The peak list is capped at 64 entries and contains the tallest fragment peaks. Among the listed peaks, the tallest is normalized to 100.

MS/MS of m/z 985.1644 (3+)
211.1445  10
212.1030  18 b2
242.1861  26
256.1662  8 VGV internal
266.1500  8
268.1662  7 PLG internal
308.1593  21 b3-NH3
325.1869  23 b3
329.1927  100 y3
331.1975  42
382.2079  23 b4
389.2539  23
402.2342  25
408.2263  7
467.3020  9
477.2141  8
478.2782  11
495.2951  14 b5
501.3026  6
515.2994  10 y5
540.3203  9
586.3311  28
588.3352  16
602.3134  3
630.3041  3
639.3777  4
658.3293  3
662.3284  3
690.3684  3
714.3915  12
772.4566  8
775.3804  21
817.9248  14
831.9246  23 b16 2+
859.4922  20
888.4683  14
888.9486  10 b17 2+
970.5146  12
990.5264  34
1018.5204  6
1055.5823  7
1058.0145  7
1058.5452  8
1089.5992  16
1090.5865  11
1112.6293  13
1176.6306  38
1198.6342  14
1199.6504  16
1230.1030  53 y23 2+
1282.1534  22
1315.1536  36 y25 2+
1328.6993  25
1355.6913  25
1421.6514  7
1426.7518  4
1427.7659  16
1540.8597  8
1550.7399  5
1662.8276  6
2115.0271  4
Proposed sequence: NPLGLPCQKD[Dehydrated]LVGVVM[Oxidation]NPSEVFCSVPGR
P(correct): 25%
Observed mass: 2952.471 Da

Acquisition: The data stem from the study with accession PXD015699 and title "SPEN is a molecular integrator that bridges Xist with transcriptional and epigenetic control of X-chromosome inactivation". Organism(s): Mus musculus. Sample details: material: nuclear extract; extract: GFP-trap immunoprecipitate. Digest: trypsin. Which instrument and fragmentation? Q Exactive HF-X and HCD.